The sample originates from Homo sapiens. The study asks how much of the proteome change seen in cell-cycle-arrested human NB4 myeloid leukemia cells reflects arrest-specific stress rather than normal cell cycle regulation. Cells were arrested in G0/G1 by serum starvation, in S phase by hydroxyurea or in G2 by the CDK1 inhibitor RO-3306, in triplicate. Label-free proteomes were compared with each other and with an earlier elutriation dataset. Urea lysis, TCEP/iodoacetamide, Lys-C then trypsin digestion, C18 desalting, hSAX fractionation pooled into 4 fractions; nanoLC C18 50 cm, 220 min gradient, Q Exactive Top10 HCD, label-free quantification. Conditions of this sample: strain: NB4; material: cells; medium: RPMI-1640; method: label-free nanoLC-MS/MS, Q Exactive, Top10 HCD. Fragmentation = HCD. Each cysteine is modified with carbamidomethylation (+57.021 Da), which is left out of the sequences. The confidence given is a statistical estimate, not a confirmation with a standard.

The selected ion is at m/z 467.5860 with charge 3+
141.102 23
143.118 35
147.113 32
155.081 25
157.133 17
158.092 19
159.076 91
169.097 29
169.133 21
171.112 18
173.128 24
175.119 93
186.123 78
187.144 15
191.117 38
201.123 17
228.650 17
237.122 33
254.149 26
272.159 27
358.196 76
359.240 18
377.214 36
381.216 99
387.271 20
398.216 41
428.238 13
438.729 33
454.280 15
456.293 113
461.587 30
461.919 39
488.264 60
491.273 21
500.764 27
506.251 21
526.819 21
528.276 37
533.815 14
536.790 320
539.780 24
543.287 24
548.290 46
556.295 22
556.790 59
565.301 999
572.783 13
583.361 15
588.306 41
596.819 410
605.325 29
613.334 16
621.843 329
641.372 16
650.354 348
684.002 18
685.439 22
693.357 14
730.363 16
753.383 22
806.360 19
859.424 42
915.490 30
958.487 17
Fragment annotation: 175.119 y(1)+, 377.214 y(3)+, 506.251 y(4)+, 605.325 y(5)+, 381.216 y(6)++, 438.729 y(7)++, 488.264 y(8)++, 536.790 y(9)++, 565.301 y(10)++, 621.843 y(11)++, 650.354 y(12)++, 159.076 b(2)+, 272.159 b(3)+, 158.092 y(1)-NH3+, 859.424 y(7)-NH3+, 958.487 y(8)-NH3+, 528.276 y(9)-NH3++, 556.295 y(10)-H2O++, 556.790 y(10)-NH3++, 613.334 y(11)-NH3++, 254.149 b(3)-H2O+, 461.587 precursor-H2O+++, 143.118 internal GL-CO, 155.081 internal GP, 171.112 internal GL, 461.919 precursor-H2O+++ iso1
Top hit: TGLGPVDRVETTR (99%)
Modified residues: none | Chemical formula: C58H101N19O21 | Calculated mass: 1399.7419 Da | Precursor error: -4.1 ppm | Matched intensity: 66% | Bond coverage: 11 of 12 | Taxon: Homo sapiens | Measured neutral mass: 1399.736 Da